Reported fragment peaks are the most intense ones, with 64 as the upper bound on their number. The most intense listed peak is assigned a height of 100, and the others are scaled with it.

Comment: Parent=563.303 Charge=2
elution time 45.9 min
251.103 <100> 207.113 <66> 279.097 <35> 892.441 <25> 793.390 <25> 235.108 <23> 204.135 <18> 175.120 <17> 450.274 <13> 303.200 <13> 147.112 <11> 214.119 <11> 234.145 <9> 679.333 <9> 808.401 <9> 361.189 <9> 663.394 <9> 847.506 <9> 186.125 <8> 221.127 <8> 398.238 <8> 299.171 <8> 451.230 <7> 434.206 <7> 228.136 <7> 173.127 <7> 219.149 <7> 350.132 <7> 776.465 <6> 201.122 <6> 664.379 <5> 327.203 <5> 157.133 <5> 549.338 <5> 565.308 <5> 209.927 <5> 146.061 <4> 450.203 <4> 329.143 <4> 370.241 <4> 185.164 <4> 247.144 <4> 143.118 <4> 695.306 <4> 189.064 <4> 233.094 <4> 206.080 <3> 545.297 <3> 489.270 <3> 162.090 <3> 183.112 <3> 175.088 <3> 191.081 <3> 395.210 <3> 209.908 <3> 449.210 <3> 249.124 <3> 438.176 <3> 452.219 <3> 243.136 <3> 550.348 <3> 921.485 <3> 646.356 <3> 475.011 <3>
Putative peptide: DYALNVFVGK - 0.99
Mods: none
Matched intensity: 43%
Backbone bonds with an ion: 8 of 9
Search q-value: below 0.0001
From protein: Izumo sperm-egg fusion protein 2 (IZUMO2, Q6UXV1)
Protein's organism: Homo sapiens
Neutral mass: 1124.591 Da
Order taken from the database: D1-Y2
What each peak is: 147.112 y1+; 204.135 y2+; 303.200 y3+; 450.274 y4+; 549.338 y5+; 663.394 y6+; 776.465 y7+; 847.506 y8+; 279.097 b2+; 350.132 b3+; 186.125 y2-H2O+; 646.356 y6-NH3+; 251.103 a2+; 299.171 internal ALN; 327.203 internal LNV; 361.189 internal NVF; 398.238 internal ALNV

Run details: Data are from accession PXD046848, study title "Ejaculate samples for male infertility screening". Material from Homo sapiens was analysed. Conditions of this sample: material: spermatozoa; clinical group: healthy normozoospermic fertile. The proteins were cleaved with trypsin. The instrument was Q Exactive HF.